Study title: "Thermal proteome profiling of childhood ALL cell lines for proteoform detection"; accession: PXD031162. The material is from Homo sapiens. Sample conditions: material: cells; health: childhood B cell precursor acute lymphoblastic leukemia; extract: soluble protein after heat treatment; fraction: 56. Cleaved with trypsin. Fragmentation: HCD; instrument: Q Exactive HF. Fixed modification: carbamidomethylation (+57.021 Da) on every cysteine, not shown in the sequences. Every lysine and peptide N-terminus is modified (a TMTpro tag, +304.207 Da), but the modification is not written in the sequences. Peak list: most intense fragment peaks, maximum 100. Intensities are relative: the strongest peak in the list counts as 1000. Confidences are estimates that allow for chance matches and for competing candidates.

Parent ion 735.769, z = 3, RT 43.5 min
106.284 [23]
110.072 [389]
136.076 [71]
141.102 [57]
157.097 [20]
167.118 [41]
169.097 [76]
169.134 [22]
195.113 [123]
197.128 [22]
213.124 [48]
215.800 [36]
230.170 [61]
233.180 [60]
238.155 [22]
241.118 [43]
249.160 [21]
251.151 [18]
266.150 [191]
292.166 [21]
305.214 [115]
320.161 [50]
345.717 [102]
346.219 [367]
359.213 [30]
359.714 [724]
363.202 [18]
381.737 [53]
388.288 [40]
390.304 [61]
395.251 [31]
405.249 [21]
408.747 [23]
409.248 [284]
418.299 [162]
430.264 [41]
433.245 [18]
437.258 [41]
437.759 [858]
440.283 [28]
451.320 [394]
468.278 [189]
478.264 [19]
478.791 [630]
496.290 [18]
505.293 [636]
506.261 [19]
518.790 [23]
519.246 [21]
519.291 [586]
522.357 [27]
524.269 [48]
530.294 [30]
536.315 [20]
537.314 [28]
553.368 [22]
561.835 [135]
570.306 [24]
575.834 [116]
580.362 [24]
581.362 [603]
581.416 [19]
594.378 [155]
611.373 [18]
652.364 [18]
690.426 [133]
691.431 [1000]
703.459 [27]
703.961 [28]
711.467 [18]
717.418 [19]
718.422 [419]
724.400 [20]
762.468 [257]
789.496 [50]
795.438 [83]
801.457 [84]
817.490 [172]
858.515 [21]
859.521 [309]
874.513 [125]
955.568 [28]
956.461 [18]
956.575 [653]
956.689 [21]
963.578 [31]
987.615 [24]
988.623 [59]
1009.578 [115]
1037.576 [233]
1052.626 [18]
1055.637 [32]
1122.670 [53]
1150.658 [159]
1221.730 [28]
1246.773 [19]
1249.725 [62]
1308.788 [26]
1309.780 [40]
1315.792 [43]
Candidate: YLHVGYIVPPAPE[Methyl]K
Est. probability: 0.90
Elemental formula: C94[13C]14H167N19[15N]4O25 | Share of listed intensity explained: 80% | Cleavages seen: 13 of 13 | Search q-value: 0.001 | Protein match: Sorting nexin-2 (SNX2, O60749) | Location: 198-211 | Measured neutral mass: 2204.285 Da | Order not fixed by the main ion series: none
Peak labels: 451.320 (y1), 594.378 (y2), 691.431 (y3), 346.219 (y3(2+)), 762.468 (y4), 381.737 (y4(2+)), 859.521 (y5), 430.264 (y5(2+)), 956.575 (y6), 478.791 (y6(2+)), 1055.637 (y7), 468.278 (b1), 581.362 (b2), 718.422 (b3), 359.714 (b3(2+)), 817.490 (b4), 409.248 (b4(2+)), 874.513 (b5), 437.759 (b5(2+)), 1037.576 (b6), 519.291 (b6(2+)), 1150.658 (b7), 575.834 (b7(2+)), 1249.725 (b8), 440.283 (a1), 553.368 (a2), 690.426 (a3), 789.496 (a4), 1009.578 (a6), 1122.670 (a7), 1221.730 (a8), 141.102 (internal PA-28), 157.097 (internal VG), 167.118 (internal PP-28), 169.097 (internal PA), 169.134 (internal VP-28), 195.113 (internal PP), 197.128 (internal VP), 213.124 (internal PE[Methyl]-28), 241.118 (internal PE[Methyl]), 251.151 (internal LH), 266.150 (internal PPA), 320.161 (internal VGY), 363.202 (internal PPAP), 433.245 (internal VGYI), 506.261 (internal PPAPE[Methyl]), 110.072 (Imm-H), 136.076 (Imm-Y), 305.214 (tag ion)